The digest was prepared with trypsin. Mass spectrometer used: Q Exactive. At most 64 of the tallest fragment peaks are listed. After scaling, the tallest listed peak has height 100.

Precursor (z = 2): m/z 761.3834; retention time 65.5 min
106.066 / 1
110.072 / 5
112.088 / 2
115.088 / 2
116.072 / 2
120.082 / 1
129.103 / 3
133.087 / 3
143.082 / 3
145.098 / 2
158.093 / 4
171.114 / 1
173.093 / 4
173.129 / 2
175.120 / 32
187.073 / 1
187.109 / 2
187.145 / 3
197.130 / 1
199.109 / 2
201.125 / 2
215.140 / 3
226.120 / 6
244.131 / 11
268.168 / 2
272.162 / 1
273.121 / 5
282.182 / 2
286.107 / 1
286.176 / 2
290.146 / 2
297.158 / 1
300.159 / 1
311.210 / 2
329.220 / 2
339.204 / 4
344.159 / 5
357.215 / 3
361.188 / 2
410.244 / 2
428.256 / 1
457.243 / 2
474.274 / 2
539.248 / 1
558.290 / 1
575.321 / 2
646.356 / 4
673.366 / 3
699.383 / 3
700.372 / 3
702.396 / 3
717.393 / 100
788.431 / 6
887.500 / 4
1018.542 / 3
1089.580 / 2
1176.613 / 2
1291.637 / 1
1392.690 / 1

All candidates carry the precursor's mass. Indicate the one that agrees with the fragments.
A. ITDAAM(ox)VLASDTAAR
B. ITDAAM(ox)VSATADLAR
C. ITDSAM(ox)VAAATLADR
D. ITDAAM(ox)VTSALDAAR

It is C, ITDSAM(ox)VAAATLADR.

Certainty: good
Fragment annotation: 175.120 [y1] | 290.146 [y2] | 361.188 [y3] | 474.274 [y4] | 575.321 [y5] | 646.356 [y6] | 717.393 [y7] | 788.431 [y8] | 887.500 [y9] | 215.140 [b2] | 158.093 [y1-NH3] | 273.121 [y2-NH3] | 344.159 [y3-NH3] | 457.243 [y4-NH3] | 558.290 [y5-NH3] | 699.383 [y7-H2O] | 700.372 [y7-NH3] | 197.130 [b2-H2O] | 187.145 [a2] | 115.088 [internal AA-CO] | 143.082 [internal AA] | 145.098 [internal AT-CO] | 171.114 [internal VA] | 173.093 [internal AT] | 187.073 [internal AD] | 226.120 [internal AAT-H2O] | 244.131 [internal AAT] | 268.168 [internal ATL-H2O] | 286.176 [internal ATL] | 300.159 [internal LAD] | 357.215 [internal AATL] | 112.088 [Imm-R-NH3]